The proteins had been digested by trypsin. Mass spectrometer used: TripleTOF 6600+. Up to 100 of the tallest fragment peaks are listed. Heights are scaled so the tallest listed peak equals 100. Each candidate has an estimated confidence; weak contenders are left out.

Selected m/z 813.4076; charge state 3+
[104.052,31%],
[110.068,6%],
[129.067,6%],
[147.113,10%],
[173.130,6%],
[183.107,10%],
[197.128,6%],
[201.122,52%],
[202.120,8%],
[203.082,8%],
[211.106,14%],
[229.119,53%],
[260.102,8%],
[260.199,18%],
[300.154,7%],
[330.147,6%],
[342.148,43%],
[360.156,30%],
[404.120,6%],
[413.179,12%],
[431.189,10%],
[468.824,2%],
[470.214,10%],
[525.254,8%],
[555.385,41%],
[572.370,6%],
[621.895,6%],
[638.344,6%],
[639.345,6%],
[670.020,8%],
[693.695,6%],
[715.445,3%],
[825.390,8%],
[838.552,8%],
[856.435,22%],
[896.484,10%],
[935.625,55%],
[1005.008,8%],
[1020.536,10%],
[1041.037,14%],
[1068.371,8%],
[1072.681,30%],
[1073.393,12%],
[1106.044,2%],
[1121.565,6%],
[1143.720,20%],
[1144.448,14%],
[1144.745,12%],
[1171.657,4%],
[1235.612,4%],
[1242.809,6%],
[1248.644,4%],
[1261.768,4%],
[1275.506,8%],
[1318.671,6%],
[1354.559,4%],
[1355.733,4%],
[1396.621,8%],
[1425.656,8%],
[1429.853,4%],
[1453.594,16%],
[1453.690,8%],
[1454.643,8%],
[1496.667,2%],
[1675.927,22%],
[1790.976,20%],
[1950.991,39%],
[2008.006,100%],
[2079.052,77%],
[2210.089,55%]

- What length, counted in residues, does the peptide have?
  A total of 22 residues.

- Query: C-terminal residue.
  Lysine, symbol K.

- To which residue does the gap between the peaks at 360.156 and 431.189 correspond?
  The gap amounts to 71.033; the matching residue is alanine (A) at residue mass 71.037.

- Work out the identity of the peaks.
  m/z 147.113: y1 +K
m/z 260.199: y2 +L
m/z 555.385: y5 +PVV
m/z 935.625: y9
m/z 1072.681: y10 +H
m/z 1143.720: y11 +A
m/z 572.370: y11++
m/z 1242.809: y12 +V
m/z 621.895: y12++
m/z 1675.927: y15 +SC(+57.02)W
m/z 1790.976: y16 +D
m/z 1950.991: y17 +C(+57.02)
m/z 2008.006: y18 +G
m/z 2079.052: y19 +A
m/z 2210.089: y20 +M
m/z 229.119: b2 +EV
m/z 360.156: b3 +M
m/z 431.189: b4 +A
m/z 211.106: b2-H2O
m/z 342.148: b3-H2O
m/z 413.179: b4-H2O
m/z 470.214: b5-H2O
m/z 201.122: a2
m/z 129.067: internal-AG
m/z 197.128: internal-VP
m/z 404.120: internal-AGC(+57.02)D
m/z 104.052: immonium M
m/z 110.068: immonium H

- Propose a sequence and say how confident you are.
  EVMAGC(+57.02)DSC(+57.02)WVAHPALVPVVLK (confidence 0.99)

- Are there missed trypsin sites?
  No.

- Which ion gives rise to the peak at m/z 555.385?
  mz=555.385; ion=y5; description=the last 5 residues (PVVLK), charge 1+